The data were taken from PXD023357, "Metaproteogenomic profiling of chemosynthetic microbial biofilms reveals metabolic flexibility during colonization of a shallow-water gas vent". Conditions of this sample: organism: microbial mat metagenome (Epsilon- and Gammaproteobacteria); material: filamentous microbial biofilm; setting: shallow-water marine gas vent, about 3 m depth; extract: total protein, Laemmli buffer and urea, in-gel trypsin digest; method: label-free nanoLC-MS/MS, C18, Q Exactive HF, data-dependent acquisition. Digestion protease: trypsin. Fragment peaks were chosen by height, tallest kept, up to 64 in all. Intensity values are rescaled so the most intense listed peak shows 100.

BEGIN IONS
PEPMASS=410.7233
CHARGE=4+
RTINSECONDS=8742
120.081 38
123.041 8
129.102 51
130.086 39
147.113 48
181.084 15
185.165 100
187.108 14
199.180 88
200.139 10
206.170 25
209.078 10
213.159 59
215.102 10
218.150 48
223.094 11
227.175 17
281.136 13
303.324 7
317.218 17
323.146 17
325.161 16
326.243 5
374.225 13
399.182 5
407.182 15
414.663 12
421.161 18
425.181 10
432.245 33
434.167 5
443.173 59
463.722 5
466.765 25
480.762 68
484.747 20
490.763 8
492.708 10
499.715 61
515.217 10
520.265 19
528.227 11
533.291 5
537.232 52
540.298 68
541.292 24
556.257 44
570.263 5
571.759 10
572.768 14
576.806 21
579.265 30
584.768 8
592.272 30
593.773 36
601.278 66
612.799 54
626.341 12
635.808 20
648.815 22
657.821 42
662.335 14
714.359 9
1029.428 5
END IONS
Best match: not identified
Precursor neutral mass: 1638.864 Da